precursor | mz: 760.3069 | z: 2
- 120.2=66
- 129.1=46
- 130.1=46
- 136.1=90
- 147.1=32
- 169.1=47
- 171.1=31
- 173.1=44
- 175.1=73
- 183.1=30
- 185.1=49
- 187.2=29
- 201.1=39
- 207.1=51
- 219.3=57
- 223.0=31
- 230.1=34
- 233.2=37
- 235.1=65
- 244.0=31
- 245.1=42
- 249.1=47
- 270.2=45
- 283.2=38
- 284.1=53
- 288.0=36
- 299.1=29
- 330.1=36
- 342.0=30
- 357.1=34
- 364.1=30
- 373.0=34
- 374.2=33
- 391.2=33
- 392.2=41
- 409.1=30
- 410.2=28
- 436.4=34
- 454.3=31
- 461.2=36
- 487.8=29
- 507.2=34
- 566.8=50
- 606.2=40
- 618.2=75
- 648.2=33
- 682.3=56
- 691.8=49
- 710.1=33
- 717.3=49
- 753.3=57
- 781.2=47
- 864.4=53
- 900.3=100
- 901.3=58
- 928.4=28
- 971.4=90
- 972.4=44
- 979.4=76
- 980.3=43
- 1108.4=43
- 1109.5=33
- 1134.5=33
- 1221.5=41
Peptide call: MS(ph)SYAFFVQTCR (85%) or MSS(ph)YAFFVQTCR (15%)
Too few site-determining ions to place the modification firmly.
PTMs: phosphorylation on S2; Chemical formula: C64H95N16O21PS2; Backbone bonds with an ion: 8 of 11
Fragment annotation for the leading candidate:
| m/z | ion |
|---|---|
| 120.2 | immonium F |
| 136.1 | immonium Y |
| 175.1 | y1 |
| 201.1 | b2-98 |
| 288.0 | b3-98 |
| 299.1 | b2 |
| 507.2 | y4 |
| 606.2 | y5 |
| 753.3 | y6 |
| 900.3 | y7 |
| 901.3 | y7 isotope |
| 971.4 | y8 |
| 972.4 | y8 isotope |
| 1134.5 | y9 |
| 1221.5 | y10 |

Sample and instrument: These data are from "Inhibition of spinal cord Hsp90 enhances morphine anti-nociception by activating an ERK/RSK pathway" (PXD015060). Sampled organism(s): Mus musculus. Instrument used: Orbitrap Fusion Lumos. Fragments were measured at unit resolution, so match them within 0.5 m/z.